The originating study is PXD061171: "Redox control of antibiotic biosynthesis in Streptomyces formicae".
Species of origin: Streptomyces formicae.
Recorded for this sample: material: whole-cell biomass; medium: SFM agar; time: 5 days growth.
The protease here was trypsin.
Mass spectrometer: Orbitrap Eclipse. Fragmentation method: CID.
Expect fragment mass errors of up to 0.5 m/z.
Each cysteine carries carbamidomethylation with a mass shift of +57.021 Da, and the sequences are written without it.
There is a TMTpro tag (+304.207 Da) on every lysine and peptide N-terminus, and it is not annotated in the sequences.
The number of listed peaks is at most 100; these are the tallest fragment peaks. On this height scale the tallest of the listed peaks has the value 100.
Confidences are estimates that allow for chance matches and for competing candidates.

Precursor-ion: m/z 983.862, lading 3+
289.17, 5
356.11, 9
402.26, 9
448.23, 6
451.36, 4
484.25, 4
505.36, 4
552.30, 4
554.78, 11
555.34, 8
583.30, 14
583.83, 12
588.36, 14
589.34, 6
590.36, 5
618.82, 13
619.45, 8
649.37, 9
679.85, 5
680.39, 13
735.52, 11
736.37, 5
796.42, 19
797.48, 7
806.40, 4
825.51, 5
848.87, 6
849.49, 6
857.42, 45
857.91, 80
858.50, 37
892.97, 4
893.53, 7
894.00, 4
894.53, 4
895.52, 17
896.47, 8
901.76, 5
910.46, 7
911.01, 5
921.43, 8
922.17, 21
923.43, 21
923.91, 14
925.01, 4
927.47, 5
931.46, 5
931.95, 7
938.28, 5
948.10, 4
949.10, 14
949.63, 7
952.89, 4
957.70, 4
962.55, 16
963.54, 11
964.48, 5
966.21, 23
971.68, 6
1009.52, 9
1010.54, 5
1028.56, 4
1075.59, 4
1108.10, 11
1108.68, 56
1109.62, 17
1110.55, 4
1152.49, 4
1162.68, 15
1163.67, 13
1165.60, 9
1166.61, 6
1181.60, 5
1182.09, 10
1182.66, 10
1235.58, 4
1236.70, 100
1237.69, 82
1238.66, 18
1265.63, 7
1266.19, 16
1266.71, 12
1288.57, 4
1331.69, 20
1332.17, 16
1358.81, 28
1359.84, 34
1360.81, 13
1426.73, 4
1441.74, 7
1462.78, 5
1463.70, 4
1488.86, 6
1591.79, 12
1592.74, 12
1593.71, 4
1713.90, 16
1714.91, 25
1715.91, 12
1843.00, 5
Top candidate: TDGAFVNVGAPEEPVSLNLFSVIGGR, almost certain
Modifications: only the fixed ones
Chemical formula: C126[13C]7H210N32[15N]2O41
Share of listed intensity explained: 53%
Neutral mass: 2948.564 Da
Fragment annotation:
- y3, 289.17
- y4, 402.26
- y5-NH3, 484.25
- b8++, 554.78
- b9++, 583.30
- y6, 588.36
- y6 13C, 589.34
- b10++, 618.82
- b4, 649.37
- y13++, 680.39
- y7, 735.52
- y7 13C, 736.37
- b5 or b13++, 796.42
- y16++, 857.91
- y17++, 892.97
- b6, 895.52
- b6 13C, 896.47
- y18++, 921.43
- y9, 962.55
- y9 13C, 963.54
- b7, 1009.52
- b7 13C, 1010.54
- y10, 1075.59
- b19++, 1108.10
- y11, 1162.68
- y11 13C, 1163.67
- b9, 1165.60
- b9 13C, 1166.61
- b20++, 1182.09
- b10, 1236.70
- b10 13C, 1237.69
- b22-H2O++, 1265.63
- b23++, 1331.69
- y13, 1358.81
- b24++, 1359.84
- b12, 1462.78
- b12 13C, 1463.70
- b13, 1591.79
- b13 13C, 1592.74
- y16, 1713.90